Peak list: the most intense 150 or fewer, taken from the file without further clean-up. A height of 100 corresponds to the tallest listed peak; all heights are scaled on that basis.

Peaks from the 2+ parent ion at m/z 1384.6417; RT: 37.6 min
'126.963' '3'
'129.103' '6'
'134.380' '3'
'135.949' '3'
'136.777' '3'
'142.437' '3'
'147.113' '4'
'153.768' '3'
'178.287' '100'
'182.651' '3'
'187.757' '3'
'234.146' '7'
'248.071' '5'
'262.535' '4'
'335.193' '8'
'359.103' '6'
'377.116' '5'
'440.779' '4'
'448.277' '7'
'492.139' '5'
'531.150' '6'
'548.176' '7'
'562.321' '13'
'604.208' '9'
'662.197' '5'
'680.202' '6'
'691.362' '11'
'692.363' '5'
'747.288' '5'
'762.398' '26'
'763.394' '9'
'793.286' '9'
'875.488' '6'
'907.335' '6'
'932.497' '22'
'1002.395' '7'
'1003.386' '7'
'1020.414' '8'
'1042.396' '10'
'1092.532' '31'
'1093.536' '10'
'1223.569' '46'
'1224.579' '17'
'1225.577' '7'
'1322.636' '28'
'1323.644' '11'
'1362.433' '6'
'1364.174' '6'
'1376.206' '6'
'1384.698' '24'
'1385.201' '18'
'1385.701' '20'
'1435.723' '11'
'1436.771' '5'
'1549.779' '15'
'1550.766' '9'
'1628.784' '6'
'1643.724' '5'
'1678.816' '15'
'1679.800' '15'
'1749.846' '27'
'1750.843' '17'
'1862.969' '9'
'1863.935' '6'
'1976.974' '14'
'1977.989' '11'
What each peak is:
- 147.113: y1
- 234.146: y2
- 335.193: y3
- 448.277: y4
- 562.321: y5
- 691.362: y6
- 762.398: y7
- 875.488: y8
- 932.497: y9
- 1092.532: y10
- 1223.569: y11
- 1322.636: y12
- 1435.723: y13
- 1549.779: y14
- 1678.816: y15
- 1749.846: y16
- 1862.969: y17
- 1976.974: y18
- 248.071: b2
- 377.116: b3
- 548.176: b5
- 129.103: y1-H2O
- 359.103: b3-H2O
- 531.150: b5-NH3
- 662.197: b6-NH3
- 1002.395: b9-NH3
- 692.363: y6 isotope
- 1093.536: y10 isotope
- 1224.579: y11 isotope
- 1225.577: y11 2nd isotope
- 1323.644: y12 isotope
- 1750.843: y16 isotope
- 1977.989: y18 isotope
Sequence: C(+57.02)SENGMINIAENLVMC(+57.02)GLAENLTSK
Estimated probability: 0.99
Modifications: carbamidomethylation on C1 and carbamidomethylation on C16
Molecular formula: C112H190N32O41S4
Theoretical neutral mass: 2767.2649 Da
Mass error: +1.4 ppm
Share of listed intensity explained: 56%
Backbone bonds with an ion: 21 of 24
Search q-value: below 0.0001
Source protein: Tudor domain-containing protein 1 (Tdrd1, Q99MV1)
Species: Mus musculus
Neutral mass: 2767.269 Da
Order not shown by the fragments: C1-S2, N4-G5, M6-I7

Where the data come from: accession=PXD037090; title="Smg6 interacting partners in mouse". Sample species: Mus musculus. The sample: material: chromatoid body from testis; genotype: control (Smg6 floxed, Ngn3-Cre negative); extract: DDX4 immunoprecipitation (chromatoid body isolation). Proteins were subjected to digestion with trypsin. Fragmentation: HCD; instrument: LTQ Orbitrap Elite.